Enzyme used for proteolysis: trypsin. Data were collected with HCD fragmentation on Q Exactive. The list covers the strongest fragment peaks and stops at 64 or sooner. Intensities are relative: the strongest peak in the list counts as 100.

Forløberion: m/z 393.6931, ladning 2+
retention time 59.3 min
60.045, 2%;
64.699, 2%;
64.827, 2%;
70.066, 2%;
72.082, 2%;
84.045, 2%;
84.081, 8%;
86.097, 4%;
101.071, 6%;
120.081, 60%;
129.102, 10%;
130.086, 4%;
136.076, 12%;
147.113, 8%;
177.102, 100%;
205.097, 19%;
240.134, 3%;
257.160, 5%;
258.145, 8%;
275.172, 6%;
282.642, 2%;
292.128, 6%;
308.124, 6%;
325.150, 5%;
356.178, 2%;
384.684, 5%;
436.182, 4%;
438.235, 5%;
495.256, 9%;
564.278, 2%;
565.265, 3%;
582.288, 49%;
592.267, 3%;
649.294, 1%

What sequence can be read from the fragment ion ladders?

The precursor appears at m/z 393.6931 with charge 2+; its neutral mass is 785.372 Da.

y series, C-terminal end first, starting from the mass of water plus a proton (19.018):
y1 147.113: +128.095 = K
y2 275.172: +128.059 = Q
y3 438.235: +163.063 = Y
y4 495.256: +57.021 = G
y5 582.288: +87.032 = S
Last y ion to whole peptide (MH+): 204.09 = possibly F + G

b series, read from the N-terminus, beginning at a proton (1.007):
b2 205.097: +204.090 = possibly F + G
b3 292.128: +87.031 = S

Sequence with mass gaps: [gap 204.090]SGYQK.

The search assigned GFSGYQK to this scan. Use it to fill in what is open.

204.090 = GF (calculated 204.090)
Peptide mass: 785.371 Da (calculated).

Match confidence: very high, 99%
Annotation:
- 147.113: y1
- 275.172: y2
- 438.235: y3
- 495.256: y4
- 582.288: y5
- 205.097: b2
- 292.128: b3
- 129.102: y1-H2O
- 130.086: y1-NH3
- 257.160: y2-H2O
- 258.145: y2-NH3
- 564.278: y5-H2O
- 565.265: y5-NH3
- 282.642: y5-H2O++
- 356.178: y6-H2O++
- 177.102: a2
- 384.684: parent-H2O++
- 308.124: internal SGY
- 436.182: internal SGYQ
- 60.045: S immonium
- 84.045: Q-NH3 immonium
- 84.081: K-NH3 immonium
- 101.071: Q immonium
- 120.081: F immonium
- 136.076: Y immonium